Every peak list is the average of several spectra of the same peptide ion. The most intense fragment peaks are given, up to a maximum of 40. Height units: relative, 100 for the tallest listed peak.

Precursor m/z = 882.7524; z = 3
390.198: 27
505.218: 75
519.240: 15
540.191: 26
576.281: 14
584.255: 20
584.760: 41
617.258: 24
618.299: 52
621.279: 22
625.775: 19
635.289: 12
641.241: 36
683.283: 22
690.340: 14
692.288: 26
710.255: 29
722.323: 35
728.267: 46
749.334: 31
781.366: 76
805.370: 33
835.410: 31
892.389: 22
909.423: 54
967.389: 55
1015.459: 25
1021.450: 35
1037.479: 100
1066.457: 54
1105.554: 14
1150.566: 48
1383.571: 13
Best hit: MMGGYTSPAAVTTDLIQQYLDENK (prob. 99%)
PTMs: none
Molecular formula: C114H180N28O40S2
Calculated monoisotopic mass: 2645.2353 Da
Explained intensity: 64%
Stretches of unproven order: M1-Y5, P8-A10, T12-D14, E22-K24
Matched peaks:
mz,ion
390.20,y3
505.22,y4
519.24,y8^2
540.19,b5
618.30,y5
641.24,b6
710.26,b7-H2O
728.27,b7
781.37,y6
892.39,y7-NH3
909.42,y7
967.39,b10
1037.48,y8
1066.46,b11
1150.57,y9
1383.57,b14

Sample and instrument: The analysed material came from Zea mays. Spectra were acquired by CID fragmentation.